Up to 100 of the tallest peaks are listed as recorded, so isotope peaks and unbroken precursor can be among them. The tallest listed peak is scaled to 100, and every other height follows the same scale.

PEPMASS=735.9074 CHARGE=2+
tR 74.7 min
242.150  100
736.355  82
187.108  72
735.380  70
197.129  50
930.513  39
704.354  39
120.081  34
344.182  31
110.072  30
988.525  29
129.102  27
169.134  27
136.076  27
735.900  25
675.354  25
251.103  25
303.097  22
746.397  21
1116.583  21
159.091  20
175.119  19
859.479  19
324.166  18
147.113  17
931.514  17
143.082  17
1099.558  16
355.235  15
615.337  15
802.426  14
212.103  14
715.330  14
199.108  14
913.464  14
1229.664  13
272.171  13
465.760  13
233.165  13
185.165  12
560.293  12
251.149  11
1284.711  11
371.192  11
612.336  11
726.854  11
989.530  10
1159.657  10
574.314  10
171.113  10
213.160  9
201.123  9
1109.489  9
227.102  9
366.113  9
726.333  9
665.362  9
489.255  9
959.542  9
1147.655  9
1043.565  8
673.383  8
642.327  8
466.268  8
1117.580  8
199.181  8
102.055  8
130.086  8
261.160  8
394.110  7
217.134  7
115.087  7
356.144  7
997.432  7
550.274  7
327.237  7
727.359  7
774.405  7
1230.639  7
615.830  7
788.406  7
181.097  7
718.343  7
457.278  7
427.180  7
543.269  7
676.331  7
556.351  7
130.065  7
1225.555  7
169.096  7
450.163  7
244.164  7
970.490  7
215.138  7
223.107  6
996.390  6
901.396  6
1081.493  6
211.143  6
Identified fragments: 187.108 y2+ +PA, 324.166 y3+ +H, 574.314 y5+ +HL, 675.354 y6+ +T, 746.397 y7+ +A, 859.479 y8+ +L, 988.525 y9+ +E, 1116.583 y10+ +Q, 1229.664 y11+ +L, 615.337 y11++, 143.082 b2+ +AA, 242.150 b3+ +V, 355.235 b4+ +L, 612.336 b6+ +QE, 1147.655 b11+, 1284.711 b12+ +H, 169.096 y2-H2O+, 1099.558 y10-NH3+, 466.268 b5-NH3+, 115.087 a2+, 327.237 a4+, 371.192 int(LQE), 489.255 int(THLH), 102.055 immonium E, 110.072 immonium H, 989.530 y9+ isotope, 1117.580 y10+ isotope
First choice: AAVLQELATHLHPA (0.99)
Modified residues: none
Mass error: +0.8 ppm
Matched intensity: 33%
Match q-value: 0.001
From protein: LRAT domain containing 1 (Lratd2, D3YXJ5)
Location: 263-276
Species: Mus musculus
Cleavage: one end was not made by the enzyme
Order not fixed by the main ion series: H10-L11, P13-A14

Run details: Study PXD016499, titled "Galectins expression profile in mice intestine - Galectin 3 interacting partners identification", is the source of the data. The sample was obtained from Mus musculus. Experimental condition: strain: C57BL/6; material: jejunum enterocytes. Protein digestion was performed with trypsin. MS/MS fragmentation: HCD.